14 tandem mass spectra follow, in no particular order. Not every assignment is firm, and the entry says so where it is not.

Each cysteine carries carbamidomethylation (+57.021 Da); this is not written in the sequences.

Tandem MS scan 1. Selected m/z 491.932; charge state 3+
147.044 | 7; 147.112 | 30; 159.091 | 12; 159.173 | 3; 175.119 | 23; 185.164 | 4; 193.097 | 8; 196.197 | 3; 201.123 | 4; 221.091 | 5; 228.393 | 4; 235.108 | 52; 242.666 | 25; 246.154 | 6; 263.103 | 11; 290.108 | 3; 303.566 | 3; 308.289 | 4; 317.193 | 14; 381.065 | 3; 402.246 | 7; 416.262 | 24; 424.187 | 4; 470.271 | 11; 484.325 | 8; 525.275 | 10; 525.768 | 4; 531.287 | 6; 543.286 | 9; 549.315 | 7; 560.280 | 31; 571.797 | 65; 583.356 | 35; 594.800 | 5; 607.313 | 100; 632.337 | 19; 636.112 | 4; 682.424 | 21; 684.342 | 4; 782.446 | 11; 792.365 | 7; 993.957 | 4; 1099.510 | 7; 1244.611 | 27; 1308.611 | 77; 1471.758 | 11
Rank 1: AREILVCTDVAAR
Probability: 99%
Theoretical neutral mass: 1472.7769 Da | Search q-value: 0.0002
Fragment ions: {"y1": 175.119, "y2": 246.154, "y3": 317.193, "y4": 416.262, "b4": 470.271, "y5": 531.287, "b5": 583.356, "y6": 632.337, "b6": 682.424, "y7": 792.365}

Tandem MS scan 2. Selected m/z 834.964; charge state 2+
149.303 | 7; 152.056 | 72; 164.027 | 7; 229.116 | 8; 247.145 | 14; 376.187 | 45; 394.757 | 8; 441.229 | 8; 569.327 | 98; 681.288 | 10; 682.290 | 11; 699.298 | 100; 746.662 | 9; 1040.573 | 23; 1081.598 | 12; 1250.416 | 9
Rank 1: VFEVLDVAVQPPIDK
Probability: 90%
Theoretical neutral mass: 1667.9134 Da | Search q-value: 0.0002
Fragment ions: {"b2": 247.145, "b3": 376.187, "y5": 569.327, "y10": 1081.598}

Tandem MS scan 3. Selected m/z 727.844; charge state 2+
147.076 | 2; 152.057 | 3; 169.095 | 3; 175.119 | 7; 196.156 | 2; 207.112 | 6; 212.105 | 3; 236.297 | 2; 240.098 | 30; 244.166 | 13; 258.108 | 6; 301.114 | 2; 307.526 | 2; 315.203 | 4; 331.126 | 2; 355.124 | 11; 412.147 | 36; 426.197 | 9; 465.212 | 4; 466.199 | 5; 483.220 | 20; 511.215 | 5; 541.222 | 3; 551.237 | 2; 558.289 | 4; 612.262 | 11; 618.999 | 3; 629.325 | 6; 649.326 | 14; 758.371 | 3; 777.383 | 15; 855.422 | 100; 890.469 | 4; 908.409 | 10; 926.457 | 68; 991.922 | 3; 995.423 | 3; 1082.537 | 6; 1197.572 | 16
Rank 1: EQDGVAPEAQDAPK
Probability: 99%
Theoretical neutral mass: 1453.6685 Da | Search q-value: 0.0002
Fragment ions: {"b2-H2O": 240.098, "y2": 244.166, "b2": 258.108, "int(QDG)": 301.114, "y3": 315.203, "b3-H2O": 355.124, "b4-H2O": 412.147, "int(PEAQ)": 426.197, "b5-H2O": 511.215, "int(PEAQD)": 541.222, "y5": 558.289, "int(PEAQDA)": 612.262, "y6": 629.325, "y7": 758.371, "y8": 855.422, "y9": 926.457, "y11": 1082.537, "y12": 1197.572}

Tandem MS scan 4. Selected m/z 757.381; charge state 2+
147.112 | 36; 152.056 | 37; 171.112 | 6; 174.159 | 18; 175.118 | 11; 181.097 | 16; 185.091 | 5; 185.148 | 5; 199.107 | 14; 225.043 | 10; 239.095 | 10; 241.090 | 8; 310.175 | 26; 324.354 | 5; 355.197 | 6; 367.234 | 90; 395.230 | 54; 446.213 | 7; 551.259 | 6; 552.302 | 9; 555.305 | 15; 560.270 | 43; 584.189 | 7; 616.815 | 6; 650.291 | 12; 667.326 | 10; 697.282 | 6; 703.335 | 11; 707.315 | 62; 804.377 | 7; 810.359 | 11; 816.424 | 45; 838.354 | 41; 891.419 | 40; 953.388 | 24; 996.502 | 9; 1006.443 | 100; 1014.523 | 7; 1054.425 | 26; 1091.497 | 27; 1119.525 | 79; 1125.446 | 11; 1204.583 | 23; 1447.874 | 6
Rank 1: [-17.0265]-QGLILDSHDELYK
Probability: 99%
Theoretical neutral mass: 1512.7460 Da | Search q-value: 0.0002
Fragment ions: {"y1": 147.112, "int(GL)": 171.112, "y2": 310.175, "a4": 367.234, "b4": 395.230, "y7²⁺": 446.213, "y9-H2O²⁺": 551.259, "y4": 552.302, "y9²⁺": 560.270, "y10²⁺": 616.815, "y5": 667.326, "y6": 804.377, "y7": 891.419, "y8": 1006.443, "b10": 1091.497, "y9": 1119.525, "b11": 1204.583}

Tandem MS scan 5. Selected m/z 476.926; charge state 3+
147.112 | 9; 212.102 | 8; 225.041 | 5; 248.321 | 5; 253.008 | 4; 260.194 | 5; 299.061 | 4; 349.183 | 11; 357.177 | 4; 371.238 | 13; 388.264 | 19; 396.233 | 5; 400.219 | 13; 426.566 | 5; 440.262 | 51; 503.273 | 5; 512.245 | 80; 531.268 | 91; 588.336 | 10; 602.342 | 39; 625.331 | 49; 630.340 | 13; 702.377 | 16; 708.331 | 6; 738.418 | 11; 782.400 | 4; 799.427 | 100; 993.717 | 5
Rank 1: RITCVPNAQELK
Probability: 99%
Theoretical neutral mass: 1427.7555 Da | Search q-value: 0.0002
Fragment ions: {"y1": 147.112, "int(PN)": 212.102, "y2": 260.194, "b3": 371.238, "y7²⁺": 400.219, "a4": 503.273, "b4": 531.268, "y5": 588.336, "a5": 602.342, "b5": 630.340, "y6": 702.377, "y7-NH3": 782.400, "y7": 799.427}

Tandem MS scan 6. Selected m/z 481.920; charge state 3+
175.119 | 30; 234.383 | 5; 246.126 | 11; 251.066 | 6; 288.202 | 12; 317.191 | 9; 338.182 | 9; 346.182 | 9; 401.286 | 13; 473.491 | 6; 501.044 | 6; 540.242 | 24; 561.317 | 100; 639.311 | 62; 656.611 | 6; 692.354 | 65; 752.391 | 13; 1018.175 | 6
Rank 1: SLHSDVLMCILR
Probability: 99%
Theoretical neutral mass: 1442.7374 Da | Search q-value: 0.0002
Fragment ions: {"y1": 175.119, "y2": 288.202, "b3": 338.182, "y3": 401.286, "b5": 540.242, "y4": 561.317, "b6": 639.311, "y5": 692.354, "b7": 752.391}

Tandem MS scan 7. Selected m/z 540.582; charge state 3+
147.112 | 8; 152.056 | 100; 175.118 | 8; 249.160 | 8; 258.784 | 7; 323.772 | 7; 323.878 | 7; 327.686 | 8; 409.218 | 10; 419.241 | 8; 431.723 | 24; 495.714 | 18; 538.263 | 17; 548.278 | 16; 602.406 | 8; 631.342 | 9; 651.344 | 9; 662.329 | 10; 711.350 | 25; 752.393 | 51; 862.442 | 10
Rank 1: ERVYYCSENLMR
Probability: 90%
Theoretical neutral mass: 1618.7232 Da | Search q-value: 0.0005
Fragment ions: {"y1": 175.118, "y3": 419.241, "b4": 548.278, "y5": 662.329, "b5": 711.350}

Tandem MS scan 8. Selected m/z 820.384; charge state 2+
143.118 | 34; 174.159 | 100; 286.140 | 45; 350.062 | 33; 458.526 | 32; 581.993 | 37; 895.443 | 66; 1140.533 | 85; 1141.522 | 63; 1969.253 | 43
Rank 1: GIDDVNMGTFNISEK
Probability: 60%
Alternative assignments: another sequence or form [40%]
Fragment ions: {"a2": 143.118, "b3": 286.140, "y8": 895.443, "y10": 1140.533}

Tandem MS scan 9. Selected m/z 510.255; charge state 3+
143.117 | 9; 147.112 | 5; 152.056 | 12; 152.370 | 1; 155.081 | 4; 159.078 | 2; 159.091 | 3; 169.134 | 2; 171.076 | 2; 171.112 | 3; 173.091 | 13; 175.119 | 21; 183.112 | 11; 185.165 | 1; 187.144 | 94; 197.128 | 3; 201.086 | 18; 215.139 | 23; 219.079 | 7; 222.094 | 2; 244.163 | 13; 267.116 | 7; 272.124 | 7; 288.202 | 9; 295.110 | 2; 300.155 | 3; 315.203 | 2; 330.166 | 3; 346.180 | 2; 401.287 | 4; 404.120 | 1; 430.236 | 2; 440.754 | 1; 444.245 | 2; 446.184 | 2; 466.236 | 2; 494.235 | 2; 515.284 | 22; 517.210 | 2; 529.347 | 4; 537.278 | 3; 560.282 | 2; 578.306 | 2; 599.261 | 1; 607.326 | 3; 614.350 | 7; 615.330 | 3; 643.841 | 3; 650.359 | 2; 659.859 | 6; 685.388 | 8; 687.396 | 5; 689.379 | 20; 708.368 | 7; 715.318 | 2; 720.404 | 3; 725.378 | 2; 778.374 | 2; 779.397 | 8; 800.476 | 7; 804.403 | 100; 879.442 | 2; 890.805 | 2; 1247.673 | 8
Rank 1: AEAVSADAEAVAEAPK
Probability: 99%
Theoretical neutral mass: 1527.7417 Da | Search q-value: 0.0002
Fragment ions: {"y1": 147.112, "a2": 173.091, "b2": 201.086, "y2": 244.163, "b3": 272.124, "y3": 315.203, "y4": 444.245, "y5": 515.284, "y6": 614.350, "y7": 685.388, "b8": 715.318}

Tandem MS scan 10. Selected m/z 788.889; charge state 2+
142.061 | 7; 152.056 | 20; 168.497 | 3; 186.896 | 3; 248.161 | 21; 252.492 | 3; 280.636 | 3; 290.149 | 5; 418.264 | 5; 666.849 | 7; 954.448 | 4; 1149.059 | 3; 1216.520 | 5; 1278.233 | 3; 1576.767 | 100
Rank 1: EDNRWSSNAVGITK
Probability: 90%
Theoretical neutral mass: 1575.7641 Da | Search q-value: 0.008
Fragment ions: {"y2": 248.161, "y4": 418.264, "y12²⁺": 666.849, "b11": 1216.520, "parent": 1576.767}

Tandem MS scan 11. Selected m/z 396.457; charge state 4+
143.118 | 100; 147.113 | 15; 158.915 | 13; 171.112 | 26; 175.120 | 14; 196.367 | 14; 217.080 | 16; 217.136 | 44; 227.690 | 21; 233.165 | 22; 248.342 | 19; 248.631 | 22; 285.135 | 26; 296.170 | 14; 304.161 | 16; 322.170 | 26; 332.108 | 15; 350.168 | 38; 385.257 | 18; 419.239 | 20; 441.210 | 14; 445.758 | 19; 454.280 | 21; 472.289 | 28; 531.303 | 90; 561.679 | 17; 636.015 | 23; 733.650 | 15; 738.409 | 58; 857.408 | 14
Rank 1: MLDDTVAVFHLGHK
Probability: 90%
Theoretical neutral mass: 1581.7973 Da | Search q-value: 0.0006
Fragment ions: {"y1": 147.113, "a2": 217.136, "y5²⁺": 296.170, "int(DDT)": 332.108, "y7²⁺": 419.239, "y4": 454.280, "y6": 738.409}

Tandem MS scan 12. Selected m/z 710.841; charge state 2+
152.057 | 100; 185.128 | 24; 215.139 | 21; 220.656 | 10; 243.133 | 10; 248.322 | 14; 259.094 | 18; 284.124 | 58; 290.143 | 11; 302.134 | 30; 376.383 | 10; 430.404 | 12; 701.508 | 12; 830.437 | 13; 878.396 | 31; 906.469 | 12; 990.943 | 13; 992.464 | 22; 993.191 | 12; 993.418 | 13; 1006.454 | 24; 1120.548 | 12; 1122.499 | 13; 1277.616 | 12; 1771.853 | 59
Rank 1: DSVIQSCILDDR
Probability: 90%
Theoretical neutral mass: 1419.6664 Da | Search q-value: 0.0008
Fragment ions: {"b3-H2O": 284.124, "y2": 290.143, "b3": 302.134, "y7": 878.396, "y8": 1006.454}

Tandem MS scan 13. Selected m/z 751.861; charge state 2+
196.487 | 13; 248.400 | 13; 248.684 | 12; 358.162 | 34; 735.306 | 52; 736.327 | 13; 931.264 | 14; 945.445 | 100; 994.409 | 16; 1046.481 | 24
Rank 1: IEDVTPIPSDCTR
Probability: 90%
Theoretical neutral mass: 1501.7083 Da | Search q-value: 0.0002
Fragment ions: {"b3": 358.162, "y6": 735.306, "y8": 945.445, "y9": 1046.481}

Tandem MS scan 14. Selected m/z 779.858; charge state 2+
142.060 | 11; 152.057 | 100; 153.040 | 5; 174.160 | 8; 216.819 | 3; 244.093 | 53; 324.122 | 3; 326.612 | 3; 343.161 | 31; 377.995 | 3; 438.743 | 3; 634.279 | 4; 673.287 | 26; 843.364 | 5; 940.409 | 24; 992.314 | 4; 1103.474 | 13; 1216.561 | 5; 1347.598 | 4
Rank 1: DQVIYPDTSFDMK
Probability: 90%
Theoretical neutral mass: 1557.7021 Da | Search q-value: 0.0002
Fragment ions: {"b2": 244.093, "b3": 343.161, "y7": 843.364, "y8": 940.409, "y9": 1103.474, "y10": 1216.561}

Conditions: Derived from Caenorhabditis elegans. Digestion was done with trypsin. Mass spectrometer: Q Exactive. Fragment peaks have been charge-reduced to 1+ wherever their charge could be determined.